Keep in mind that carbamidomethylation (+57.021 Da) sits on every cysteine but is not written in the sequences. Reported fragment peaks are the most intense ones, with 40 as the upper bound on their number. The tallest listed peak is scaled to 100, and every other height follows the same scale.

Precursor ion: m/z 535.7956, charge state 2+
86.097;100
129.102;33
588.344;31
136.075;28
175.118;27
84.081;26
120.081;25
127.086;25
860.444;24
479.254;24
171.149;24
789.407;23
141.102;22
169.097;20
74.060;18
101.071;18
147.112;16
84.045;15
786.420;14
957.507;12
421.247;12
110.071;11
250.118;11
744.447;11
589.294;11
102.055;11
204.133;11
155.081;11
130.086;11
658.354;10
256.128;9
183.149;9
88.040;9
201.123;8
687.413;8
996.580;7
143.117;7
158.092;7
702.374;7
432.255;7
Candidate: IPASLSETPR
Conf.: 0.99
Modified residues: none
Elemental formula: C46H79N13O16
Cleavages seen: 6 of 9
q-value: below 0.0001
Species: Phaeodactylum tricornutum
Neutral mass: 1069.577 Da
Stretches of unproven order: S6-P9
Interpreted peaks: 74.060 imm. T, 84.045 imm. E-18, 86.097 imm. L/I, 102.055 imm. E, 158.092 y1-17, 175.118 y1, 183.149 a2, 256.128 PAS internal, 479.254 y9^2+, 589.294 y5, 702.374 y6, 789.407 y7, 860.444 y8, 957.507 y9

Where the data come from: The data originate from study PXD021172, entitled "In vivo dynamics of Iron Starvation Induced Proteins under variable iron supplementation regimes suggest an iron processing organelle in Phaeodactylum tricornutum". The origin of the sample is Phaeodactylum tricornutum. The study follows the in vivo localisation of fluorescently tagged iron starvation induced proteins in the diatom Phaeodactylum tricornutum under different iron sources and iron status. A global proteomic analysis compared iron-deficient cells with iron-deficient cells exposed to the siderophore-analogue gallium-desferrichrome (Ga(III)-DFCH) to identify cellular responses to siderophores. The sample: material: cells. Cleavage enzyme: trypsin. Instrument: Q Exactive Plus.